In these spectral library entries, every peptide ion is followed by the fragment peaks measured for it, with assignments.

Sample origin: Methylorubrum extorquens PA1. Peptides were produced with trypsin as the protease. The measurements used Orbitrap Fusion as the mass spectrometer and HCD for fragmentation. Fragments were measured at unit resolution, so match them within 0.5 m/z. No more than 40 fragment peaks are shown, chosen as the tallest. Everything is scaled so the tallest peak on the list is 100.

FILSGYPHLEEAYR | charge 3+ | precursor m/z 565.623
120.1 / 38 = Imm-F; 129.2 / 7; 131.2 / 7 = b2++; 136.1 / 8 = Imm-Y;
175.2 / 10 = y1; 227.1 / 7; 233.2 / 87 = a2; 234.2 / 18;
235.2 / 17; 240.1 / 17; 258.0 / 9; 261.1 / 18 = b2;
262.1 / 7; 393.3 / 12 = y9+++; 417.6 / 7; 430.5 / 9;
459.4 / 15 = y7++; 464.6 / 8; 499.3 / 7; 508.0 / 100 = y8++;
508.8 / 11; 537.2 / 7; 557.6 / 7; 600.3 / 8;
618.1 / 9 = y10++; 618.8 / 11; 655.7 / 12; 661.1 / 14 = y11++;
662.1 / 22; 667.3 / 14 = y5; 709.3 / 12 = y12-NH3++ or y12-H2O++; 712.0 / 8;
712.8 / 7; 717.9 / 52 = y12++; 719.2 / 14; 768.8 / 8;
780.5 / 18 = y6; 781.6 / 13; 1014.5 / 40 = y8; 1015.7 / 27 = y8 M+1
Probability correct: 0.99